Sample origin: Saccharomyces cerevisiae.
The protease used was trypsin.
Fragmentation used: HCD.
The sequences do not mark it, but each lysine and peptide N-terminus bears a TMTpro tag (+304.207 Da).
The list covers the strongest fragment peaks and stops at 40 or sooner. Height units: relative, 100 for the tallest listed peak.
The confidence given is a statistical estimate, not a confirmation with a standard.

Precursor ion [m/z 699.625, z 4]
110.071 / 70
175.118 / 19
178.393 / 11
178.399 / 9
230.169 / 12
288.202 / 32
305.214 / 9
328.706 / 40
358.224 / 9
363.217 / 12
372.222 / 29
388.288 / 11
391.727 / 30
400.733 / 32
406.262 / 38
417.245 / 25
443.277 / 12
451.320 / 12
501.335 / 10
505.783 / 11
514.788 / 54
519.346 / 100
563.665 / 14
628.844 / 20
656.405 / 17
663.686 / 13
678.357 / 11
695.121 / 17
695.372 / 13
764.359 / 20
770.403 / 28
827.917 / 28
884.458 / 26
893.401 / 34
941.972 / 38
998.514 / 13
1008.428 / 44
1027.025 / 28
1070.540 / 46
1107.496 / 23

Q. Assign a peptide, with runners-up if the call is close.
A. TIHSGLDIDKVDETMDEIR
How sure: near certain

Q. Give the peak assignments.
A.
imm(H) 110.071
y1 175.118
y2 288.202
intact tag 305.214
b3++ 328.706
b4-H2O++ 363.217
b4++ 372.222
b5-H2O++ 391.727
b5++ 400.733
b1 406.262
y3 417.245
b2-H2O 501.335
b7-H2O++ 505.783
b7++ 514.788
b2 519.346
b10+++ 563.665
b9++ 628.844
b3 656.405
parent-H2O++++ 695.121
parent-NH3++++ 695.372
y6 764.359
y10++ 770.403
y11++ 827.917
y12++ 884.458
y7 893.401
y13++ 941.972
y14++ 998.514
y8 1008.428
y15++ 1027.025
y16++ 1070.540
y9 1107.496

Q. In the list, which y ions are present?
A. y1, y2, y3, y6, y7, y8, y9, y10, y11, y12, y13, y14, y15 and y16.

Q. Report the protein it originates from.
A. Vacuolar-sorting protein SNF7 (SNF7, P39929), residues 116 to 134.